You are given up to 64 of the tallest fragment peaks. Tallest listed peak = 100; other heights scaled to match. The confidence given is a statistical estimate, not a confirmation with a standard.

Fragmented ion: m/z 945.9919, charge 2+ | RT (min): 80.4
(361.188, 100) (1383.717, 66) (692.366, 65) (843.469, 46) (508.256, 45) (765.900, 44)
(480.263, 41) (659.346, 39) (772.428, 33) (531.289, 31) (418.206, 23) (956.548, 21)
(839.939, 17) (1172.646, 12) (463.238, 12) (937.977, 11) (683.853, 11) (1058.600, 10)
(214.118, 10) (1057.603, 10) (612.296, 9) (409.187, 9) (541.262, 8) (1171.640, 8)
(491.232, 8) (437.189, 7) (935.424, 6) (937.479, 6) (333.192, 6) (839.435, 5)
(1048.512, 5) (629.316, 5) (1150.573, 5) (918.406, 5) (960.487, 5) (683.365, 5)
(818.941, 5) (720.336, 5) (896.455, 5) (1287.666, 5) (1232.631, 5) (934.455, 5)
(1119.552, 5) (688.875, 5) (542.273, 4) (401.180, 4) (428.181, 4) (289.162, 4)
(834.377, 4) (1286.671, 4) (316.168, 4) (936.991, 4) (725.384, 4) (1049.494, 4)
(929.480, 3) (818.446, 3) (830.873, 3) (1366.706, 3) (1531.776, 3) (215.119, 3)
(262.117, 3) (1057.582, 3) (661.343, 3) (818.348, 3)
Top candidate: VNFFPDNTLALQIENR (confidence 99%)
PTMs: none
Chemical formula: C85H131N23O26
Precursor mass error: +3.0 ppm
Explained intensity: 86%
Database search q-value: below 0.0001
Residues whose order the peaks leave open: N15-R16
Assignments:
mz,ion
361.188,b3
1383.717,y12
692.366,y12++
843.469,y7
508.256,b4
765.900,y13++
480.263,a4
659.346,y5
772.428,y6
531.289,y4
418.206,y3
956.548,y8
937.977,prec-NH3++ isotope
683.853,y12-NH3++
1058.600,y9 isotope
214.118,b2
1057.603,y9
612.296,internal PDNTLA
409.187,internal NFF
541.262,internal PDNTL
1171.640,y10
491.232,b4-NH3
935.424,b8
937.479,prec-NH3++
333.192,a3
839.435,y14++
1048.512,b9
918.406,b8-NH3
683.365,y12-H2O++
720.336,b6
896.455,y15++
1287.666,y11 isotope
1232.631,b11
1119.552,b10
401.180,y3-NH3
428.181,internal PDNT
289.162,y2
834.377,b7
1286.671,y11
936.991,prec-H2O++
1366.706,y12-NH3
262.117,internal NF

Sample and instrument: Sample from Adineta vaga. The sample: material: whole animal soluble protein extract. The digesting enzyme was trypsin. Recorded on timsTOF Pro.